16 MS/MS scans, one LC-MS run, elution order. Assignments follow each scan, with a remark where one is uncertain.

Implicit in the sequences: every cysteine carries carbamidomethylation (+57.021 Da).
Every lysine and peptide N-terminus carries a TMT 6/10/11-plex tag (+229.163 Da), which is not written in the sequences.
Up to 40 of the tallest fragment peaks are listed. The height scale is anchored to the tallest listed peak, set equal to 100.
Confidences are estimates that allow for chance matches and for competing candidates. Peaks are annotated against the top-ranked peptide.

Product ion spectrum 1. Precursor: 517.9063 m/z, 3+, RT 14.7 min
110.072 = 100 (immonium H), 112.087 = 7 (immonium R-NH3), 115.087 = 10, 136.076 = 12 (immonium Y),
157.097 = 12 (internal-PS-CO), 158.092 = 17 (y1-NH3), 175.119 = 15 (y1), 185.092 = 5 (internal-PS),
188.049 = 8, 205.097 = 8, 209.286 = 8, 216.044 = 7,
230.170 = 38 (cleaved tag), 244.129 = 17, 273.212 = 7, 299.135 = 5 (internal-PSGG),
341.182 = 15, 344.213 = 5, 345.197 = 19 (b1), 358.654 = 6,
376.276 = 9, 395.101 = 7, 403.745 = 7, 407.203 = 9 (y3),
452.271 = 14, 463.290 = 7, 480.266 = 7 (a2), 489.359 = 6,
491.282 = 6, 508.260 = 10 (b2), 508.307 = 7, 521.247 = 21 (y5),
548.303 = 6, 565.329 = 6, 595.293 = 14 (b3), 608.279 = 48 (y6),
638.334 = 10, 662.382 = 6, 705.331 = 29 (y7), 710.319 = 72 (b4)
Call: DYSDHPSGGS[Dehydrated]YR
P(correct): 0.85
Not ruled out: none of these (confidence 0.15)
Intensity explained: 71%; Cleavages seen: 9 of 11; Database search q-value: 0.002; Residues whose order the peaks leave open: S10-Y11

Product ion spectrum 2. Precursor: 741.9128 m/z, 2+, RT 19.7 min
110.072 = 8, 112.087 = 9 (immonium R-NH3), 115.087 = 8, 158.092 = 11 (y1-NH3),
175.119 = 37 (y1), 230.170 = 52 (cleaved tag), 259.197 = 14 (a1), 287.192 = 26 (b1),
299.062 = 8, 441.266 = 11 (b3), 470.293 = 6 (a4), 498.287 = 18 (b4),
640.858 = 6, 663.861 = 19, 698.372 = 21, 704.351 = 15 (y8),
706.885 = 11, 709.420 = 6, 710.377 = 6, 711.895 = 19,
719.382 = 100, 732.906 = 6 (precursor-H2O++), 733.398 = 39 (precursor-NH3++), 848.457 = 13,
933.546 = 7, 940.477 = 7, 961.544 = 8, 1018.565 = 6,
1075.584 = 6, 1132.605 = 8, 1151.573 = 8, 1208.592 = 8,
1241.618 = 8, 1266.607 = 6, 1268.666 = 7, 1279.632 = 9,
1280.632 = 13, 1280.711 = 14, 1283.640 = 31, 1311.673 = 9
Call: GPGGPR[Dimethyl]GGLGGGMR
P(correct): 0.30
Not ruled out: none of these (confidence 0.70)

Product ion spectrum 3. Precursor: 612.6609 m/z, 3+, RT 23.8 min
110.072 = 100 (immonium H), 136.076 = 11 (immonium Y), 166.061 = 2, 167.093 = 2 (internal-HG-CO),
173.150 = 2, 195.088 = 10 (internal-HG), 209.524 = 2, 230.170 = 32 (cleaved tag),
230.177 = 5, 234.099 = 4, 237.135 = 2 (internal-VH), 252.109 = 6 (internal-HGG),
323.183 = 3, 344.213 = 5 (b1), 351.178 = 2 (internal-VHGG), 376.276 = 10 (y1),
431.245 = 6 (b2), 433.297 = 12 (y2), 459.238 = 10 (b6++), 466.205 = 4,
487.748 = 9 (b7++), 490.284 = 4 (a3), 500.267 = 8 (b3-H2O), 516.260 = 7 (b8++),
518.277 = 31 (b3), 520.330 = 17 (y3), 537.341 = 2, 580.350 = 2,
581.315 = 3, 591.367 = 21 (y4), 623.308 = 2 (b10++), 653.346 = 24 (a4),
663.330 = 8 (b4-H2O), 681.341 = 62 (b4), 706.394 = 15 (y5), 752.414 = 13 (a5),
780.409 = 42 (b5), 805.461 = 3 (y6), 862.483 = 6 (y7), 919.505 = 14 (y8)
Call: NSSYVHGGVDASGK
P(correct): 0.99
Intensity explained: 94%; Cleavages seen: 13 of 13; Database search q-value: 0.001; Protein match: Ras GTPase-activating protein-binding protein 2 (G3BP2, Q9UN86); Residues whose order the peaks leave open: none

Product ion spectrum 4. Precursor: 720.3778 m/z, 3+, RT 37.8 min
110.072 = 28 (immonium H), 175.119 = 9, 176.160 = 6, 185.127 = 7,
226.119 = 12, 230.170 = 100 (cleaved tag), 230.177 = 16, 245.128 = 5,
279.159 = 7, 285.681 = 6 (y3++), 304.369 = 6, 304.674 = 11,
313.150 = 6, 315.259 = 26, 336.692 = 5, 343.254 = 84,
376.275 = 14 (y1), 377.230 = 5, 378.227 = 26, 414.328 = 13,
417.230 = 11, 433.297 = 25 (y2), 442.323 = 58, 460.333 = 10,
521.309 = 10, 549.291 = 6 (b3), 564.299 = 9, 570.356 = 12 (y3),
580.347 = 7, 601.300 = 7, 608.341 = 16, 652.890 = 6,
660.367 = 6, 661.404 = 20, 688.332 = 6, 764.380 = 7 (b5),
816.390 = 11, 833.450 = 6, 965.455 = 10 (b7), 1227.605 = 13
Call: MSTSQNSIPFEHHGK selected as M+1
P(correct): 0.90
Intensity explained: 32%; Cleavages seen: 6 of 14; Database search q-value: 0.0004; Protein match: Isoform 2 of Casein kinase I isoform delta (CSNK1D, P48730-2); Residues whose order the peaks leave open: M1-T3, S4-Q5, N6-S7, I8-H12

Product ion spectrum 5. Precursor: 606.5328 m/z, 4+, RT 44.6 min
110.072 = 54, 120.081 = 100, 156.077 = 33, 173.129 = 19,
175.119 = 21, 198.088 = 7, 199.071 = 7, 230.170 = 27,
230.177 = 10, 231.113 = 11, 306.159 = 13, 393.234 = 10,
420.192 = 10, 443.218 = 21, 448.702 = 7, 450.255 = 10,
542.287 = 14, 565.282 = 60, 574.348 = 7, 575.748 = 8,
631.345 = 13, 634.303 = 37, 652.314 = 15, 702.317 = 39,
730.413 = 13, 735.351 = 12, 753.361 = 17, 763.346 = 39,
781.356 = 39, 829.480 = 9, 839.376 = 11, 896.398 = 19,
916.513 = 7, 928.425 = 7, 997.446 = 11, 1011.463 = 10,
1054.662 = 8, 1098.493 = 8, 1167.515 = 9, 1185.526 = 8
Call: unidentified

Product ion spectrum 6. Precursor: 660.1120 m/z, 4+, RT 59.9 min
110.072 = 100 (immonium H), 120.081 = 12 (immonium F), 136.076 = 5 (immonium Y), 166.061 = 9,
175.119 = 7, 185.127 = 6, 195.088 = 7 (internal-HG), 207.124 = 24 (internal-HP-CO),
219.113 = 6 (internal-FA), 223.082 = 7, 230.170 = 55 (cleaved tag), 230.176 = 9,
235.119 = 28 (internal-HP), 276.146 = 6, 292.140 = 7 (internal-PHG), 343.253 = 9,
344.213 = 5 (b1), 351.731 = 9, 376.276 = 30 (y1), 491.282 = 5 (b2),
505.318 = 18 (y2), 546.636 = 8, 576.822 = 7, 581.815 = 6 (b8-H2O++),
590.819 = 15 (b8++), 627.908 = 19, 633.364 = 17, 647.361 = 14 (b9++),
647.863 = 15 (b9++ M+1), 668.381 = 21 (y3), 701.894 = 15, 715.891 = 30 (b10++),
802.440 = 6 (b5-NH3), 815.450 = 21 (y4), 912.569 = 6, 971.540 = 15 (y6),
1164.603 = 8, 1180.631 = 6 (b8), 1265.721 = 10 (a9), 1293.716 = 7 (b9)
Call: NFATRPYTIHPHGVFYEK selected as M+2
P(correct): 0.99
Intensity explained: 77%; Cleavages seen: 10 of 17; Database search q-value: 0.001; Protein match: Hephaestin (HEPH, Q9BQS7); Residues whose order the peaks leave open: A3-T8, P11-H12, G13-V14

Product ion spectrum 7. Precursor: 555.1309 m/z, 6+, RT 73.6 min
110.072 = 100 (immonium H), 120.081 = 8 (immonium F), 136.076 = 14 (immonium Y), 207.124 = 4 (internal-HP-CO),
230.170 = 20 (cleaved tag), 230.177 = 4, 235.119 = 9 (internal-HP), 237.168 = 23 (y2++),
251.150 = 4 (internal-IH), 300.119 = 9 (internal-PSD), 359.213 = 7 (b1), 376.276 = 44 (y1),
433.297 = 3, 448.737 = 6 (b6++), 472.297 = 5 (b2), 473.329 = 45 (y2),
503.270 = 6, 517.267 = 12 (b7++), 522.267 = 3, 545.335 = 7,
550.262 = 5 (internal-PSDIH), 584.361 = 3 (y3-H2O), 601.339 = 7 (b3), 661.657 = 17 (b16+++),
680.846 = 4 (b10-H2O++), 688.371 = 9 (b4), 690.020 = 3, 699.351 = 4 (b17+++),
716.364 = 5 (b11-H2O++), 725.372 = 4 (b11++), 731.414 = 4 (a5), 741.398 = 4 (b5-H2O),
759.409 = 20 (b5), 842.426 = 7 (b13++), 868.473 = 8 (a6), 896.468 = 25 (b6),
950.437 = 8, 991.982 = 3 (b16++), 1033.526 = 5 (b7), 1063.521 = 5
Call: ELESAHHPFTAPHPSDIHLLYTEPK selected as M+1
P(correct): 0.99
Intensity explained: 92%; Cleavages seen: 13 of 24; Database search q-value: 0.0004; Protein match: Aspartate--tRNA ligase, mitochondrial (DARS2, Q6PI48); Residues whose order the peaks leave open: P8-A11, P12-H13, P14-D16, H18-E23

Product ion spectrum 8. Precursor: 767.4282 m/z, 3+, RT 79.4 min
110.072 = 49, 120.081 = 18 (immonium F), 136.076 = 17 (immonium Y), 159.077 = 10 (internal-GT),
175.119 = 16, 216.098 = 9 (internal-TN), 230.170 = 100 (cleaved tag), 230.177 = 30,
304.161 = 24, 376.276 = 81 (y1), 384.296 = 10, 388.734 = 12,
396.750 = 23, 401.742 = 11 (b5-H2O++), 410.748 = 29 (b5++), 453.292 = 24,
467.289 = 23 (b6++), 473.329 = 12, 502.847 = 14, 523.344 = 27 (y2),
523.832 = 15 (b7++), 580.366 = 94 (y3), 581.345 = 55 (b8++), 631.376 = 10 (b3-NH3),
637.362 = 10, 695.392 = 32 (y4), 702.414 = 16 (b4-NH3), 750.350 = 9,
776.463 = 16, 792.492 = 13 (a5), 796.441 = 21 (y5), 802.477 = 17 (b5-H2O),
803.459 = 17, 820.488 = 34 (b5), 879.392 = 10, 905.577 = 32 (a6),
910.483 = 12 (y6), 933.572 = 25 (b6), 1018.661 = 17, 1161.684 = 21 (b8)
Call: RVYATILN[Deamidated]AGTNTDGFK
P(correct): 0.99
Intensity explained: 71%; Cleavages seen: 10 of 16; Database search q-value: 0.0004; Protein match: Fatty acid synthase (FASN, P49327); Residues whose order the peaks leave open: R1-T5, A9-T11

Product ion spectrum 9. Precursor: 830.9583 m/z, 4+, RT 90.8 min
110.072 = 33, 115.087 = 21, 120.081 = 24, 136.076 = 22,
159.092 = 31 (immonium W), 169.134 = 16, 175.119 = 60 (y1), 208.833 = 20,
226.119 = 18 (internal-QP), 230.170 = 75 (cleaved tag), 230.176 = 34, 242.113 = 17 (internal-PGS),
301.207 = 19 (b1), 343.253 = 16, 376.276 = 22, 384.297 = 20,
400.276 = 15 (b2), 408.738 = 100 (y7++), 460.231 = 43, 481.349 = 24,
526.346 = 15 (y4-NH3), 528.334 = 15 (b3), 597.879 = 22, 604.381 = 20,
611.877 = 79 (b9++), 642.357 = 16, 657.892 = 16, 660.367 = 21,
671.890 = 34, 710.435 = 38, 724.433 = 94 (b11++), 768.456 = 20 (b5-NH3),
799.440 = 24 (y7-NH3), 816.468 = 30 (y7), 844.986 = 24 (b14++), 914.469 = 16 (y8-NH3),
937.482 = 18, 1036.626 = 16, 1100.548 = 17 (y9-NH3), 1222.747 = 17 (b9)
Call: AVQTRPVLQPQPGSLNSSIWDGSEVLRR selected as M+1
P(correct): 0.85
Not ruled out: none of these (confidence 0.15)
Intensity explained: 58%; Cleavages seen: 8 of 27; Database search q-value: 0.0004; Protein match: Protein PAT1 homolog 1 (PATL1, Q86TB9); Residues whose order the peaks leave open: T4-Q9, P10-Q11, P12-S14, L15-D21, G22-R27

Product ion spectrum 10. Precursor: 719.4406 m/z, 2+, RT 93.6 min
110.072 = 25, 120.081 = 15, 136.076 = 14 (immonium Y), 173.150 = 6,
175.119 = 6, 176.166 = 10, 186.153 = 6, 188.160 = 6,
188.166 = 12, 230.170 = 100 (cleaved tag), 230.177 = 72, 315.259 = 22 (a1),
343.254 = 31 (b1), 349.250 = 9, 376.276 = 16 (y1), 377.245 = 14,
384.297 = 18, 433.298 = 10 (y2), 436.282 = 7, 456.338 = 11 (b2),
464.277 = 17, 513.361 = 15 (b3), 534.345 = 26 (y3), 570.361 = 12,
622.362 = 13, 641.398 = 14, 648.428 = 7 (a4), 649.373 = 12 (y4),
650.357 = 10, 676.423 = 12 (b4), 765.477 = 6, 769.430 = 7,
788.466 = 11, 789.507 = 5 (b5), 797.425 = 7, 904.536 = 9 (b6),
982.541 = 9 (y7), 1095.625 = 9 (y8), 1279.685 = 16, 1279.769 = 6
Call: ILGYIN[Deamidated]TGK
P(correct): 0.99
Intensity explained: 49%; Cleavages seen: 8 of 8; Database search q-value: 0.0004; Protein match: Aldehyde dehydrogenase, mitochondrial (ALDH2, P05091); Residues whose order the peaks leave open: none

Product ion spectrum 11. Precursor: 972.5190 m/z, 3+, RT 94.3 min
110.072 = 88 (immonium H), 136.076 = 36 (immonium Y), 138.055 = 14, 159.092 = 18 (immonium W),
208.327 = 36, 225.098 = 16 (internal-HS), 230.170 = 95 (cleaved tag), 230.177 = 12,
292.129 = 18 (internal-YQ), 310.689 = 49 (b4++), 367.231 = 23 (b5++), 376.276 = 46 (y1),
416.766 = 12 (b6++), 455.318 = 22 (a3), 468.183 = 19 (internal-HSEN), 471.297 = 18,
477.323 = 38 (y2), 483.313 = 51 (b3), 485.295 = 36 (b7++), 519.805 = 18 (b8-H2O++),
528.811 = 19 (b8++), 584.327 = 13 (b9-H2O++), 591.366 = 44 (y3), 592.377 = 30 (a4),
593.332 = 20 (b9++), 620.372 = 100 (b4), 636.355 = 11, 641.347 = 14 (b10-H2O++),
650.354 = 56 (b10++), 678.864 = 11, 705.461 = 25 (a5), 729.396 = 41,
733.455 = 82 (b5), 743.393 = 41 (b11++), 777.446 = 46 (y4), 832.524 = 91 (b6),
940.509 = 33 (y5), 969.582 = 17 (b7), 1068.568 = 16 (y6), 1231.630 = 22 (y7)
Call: GPVHIVHSENWVVYQYWNTK selected as M+1
P(correct): 0.99
Intensity explained: 90%; Cleavages seen: 16 of 19; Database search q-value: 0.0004; Protein match: ER membrane protein complex subunit 1 (EMC1, Q8N766); Residues whose order the peaks leave open: G1-V3

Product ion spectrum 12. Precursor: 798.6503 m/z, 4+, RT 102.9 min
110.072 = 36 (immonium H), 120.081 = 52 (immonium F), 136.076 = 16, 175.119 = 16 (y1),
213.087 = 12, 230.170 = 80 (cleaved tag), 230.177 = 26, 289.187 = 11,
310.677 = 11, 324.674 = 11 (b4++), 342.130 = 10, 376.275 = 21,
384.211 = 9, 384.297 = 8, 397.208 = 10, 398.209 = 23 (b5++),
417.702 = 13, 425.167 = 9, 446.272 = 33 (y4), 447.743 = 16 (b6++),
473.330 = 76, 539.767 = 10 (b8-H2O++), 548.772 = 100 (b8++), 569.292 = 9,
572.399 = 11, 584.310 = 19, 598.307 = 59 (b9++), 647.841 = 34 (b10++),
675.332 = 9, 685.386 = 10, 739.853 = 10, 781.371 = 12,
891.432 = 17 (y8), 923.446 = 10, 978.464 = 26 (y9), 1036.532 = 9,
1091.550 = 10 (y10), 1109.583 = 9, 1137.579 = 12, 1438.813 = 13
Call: GHSHFVSDVVISSDGQFALSGSWDGTLR selected as M+1
P(correct): 0.90
Intensity explained: 59%; Cleavages seen: 11 of 27; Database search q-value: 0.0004; Protein match: Small ribosomal subunit protein RACK1 (RACK1, P63244); Residues whose order the peaks leave open: G1-H4, S7-D8, I11-A18, G21-D24, G25-L27

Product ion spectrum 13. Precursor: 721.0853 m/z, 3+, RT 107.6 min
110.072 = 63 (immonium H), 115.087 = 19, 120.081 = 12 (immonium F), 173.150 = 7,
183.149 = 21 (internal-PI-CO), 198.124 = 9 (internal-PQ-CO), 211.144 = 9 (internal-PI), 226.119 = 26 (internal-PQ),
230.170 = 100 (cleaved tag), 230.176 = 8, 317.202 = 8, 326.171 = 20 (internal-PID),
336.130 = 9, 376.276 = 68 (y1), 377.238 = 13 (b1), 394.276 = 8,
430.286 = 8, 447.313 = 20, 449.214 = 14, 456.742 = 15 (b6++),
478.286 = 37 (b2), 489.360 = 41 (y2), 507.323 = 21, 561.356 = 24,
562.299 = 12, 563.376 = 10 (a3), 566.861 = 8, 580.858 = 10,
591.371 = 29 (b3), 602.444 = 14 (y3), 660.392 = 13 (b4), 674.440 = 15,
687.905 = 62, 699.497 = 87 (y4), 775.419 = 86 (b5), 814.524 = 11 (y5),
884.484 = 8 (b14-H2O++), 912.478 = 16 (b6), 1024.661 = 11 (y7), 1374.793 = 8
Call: FTIS[Dehydrated]DHPQPIDPLLK
P(correct): 0.85
Not ruled out: none of these (confidence 0.15)
Intensity explained: 73%; Cleavages seen: 12 of 14; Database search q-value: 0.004; Protein match: Cullin-associated NEDD8-dissociated protein 1 (CAND1, Q86VP6); Residues whose order the peaks leave open: P7-Q8, P9-I10

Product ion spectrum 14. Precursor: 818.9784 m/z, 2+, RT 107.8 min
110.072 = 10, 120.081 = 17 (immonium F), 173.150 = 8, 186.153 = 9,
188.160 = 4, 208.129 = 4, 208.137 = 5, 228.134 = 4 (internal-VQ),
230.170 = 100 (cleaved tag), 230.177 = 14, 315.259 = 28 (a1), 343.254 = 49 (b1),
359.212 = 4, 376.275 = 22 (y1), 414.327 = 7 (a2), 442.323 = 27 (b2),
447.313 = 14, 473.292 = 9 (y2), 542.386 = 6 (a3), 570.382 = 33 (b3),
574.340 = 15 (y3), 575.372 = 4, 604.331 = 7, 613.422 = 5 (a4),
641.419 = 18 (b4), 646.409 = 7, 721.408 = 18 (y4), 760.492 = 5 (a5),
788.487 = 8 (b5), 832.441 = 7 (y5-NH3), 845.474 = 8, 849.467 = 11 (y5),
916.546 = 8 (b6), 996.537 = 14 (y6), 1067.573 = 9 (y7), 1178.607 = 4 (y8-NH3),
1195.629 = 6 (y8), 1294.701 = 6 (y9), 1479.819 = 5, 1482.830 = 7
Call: LVQAFQFTD[Dehydrated]K
P(correct): 0.75
Not ruled out: LVQAFQFT[Dehydrated]DK (confidence 0.15)
Protein match: Peroxiredoxin-1 (PRDX1, Q06830)

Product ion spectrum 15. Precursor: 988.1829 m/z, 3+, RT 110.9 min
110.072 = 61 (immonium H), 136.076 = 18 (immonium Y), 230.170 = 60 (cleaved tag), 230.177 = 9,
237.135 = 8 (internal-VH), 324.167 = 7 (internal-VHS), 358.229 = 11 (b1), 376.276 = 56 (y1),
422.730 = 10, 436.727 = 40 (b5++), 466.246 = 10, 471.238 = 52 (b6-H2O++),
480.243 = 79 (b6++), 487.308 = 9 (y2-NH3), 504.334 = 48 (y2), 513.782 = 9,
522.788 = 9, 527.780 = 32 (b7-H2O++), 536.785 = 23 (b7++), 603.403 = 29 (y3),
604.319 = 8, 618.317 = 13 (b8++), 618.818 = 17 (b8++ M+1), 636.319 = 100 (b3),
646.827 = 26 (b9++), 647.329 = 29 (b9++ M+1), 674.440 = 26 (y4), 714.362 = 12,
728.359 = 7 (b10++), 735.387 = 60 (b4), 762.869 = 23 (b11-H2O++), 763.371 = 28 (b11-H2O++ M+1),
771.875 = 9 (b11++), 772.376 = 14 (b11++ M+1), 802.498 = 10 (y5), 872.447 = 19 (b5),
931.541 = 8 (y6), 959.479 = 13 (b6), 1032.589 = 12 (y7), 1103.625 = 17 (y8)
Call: QYDVHSLYGYSMAIATEQAVQK selected as M+2
P(correct): 0.99
Intensity explained: 94%; Cleavages seen: 18 of 21; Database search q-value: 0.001; Protein match: Sucrase-isomaltase, intestinal (SI, P14410); Residues whose order the peaks leave open: Y2-D3, M12-I14

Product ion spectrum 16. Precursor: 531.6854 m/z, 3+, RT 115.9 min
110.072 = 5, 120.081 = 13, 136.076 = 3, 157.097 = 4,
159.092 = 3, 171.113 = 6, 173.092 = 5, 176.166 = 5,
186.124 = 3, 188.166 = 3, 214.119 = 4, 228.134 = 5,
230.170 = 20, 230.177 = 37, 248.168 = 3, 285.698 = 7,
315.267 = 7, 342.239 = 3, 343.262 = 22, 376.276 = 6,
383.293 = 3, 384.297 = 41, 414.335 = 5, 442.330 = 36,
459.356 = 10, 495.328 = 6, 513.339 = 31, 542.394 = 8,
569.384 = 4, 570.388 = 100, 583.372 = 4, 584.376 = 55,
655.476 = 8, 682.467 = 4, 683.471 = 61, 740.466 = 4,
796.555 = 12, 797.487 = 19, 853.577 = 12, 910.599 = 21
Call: none found

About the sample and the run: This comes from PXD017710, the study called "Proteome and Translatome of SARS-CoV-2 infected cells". The sample originates from Homo sapiens. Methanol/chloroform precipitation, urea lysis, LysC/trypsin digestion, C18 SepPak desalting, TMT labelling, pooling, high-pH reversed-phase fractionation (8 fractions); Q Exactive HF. The digest was prepared with trypsin. Acquired on Q Exactive HF with HCD.